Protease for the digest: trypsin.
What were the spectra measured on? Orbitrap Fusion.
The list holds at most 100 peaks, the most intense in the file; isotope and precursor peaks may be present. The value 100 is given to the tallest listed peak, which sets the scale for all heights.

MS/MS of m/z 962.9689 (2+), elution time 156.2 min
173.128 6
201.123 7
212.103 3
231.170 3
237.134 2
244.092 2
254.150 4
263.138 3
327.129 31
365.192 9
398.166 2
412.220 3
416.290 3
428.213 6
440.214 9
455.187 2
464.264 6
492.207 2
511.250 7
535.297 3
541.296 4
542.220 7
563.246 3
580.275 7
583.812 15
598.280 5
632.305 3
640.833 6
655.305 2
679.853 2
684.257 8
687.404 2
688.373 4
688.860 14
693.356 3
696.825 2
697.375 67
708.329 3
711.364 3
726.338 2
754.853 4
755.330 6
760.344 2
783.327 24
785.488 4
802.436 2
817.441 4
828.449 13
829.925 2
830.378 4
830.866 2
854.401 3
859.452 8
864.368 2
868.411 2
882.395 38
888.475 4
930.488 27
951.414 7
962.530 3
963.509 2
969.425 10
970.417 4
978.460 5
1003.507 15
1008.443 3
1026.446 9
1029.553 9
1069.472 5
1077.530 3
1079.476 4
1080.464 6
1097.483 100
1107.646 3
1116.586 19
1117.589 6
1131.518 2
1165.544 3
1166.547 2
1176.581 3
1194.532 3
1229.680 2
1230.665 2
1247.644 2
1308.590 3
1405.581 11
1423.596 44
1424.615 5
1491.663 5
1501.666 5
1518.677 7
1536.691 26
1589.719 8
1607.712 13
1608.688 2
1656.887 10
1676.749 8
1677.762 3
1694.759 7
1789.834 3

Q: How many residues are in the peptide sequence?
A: 19 amino acid residues.

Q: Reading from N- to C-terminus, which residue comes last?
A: Valine [V].

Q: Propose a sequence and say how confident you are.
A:
1) NDTDTHVVSGAPNDLASLV, 0.99

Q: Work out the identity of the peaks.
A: y2 231.17, y8 828.45, b6 684.26, b7 783.33, b8 882.40, b9 969.43, b10 1026.45, b11 1097.48, b12 1194.53, b13 1308.59, b14 1423.60, b15 1536.69, b16 1607.71, b17 1694.76, b9-H2O 951.41, b10-H2O 1008.44, b11-H2O 1079.48, b11-NH3 1080.46, b14-H2O 1405.58, b15-H2O 1518.68, b15-NH3^2 760.34, b16-H2O 1589.72, b17-H2O 1676.75, b18-H2O 1789.83, a7 755.33, a8 854.40, a12 1166.55, SL-CO internal 173.13, SL internal 201.12, PN internal 212.10, HV internal 237.13, PND internal 327.13, APND internal 398.17, PNDL internal 440.21, TDTH internal 455.19, PNDLA internal 511.25, PNDLAS internal 598.28, b17-H2O isotope 1677.76

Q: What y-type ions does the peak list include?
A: y2 and y8.

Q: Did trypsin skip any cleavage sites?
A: None present.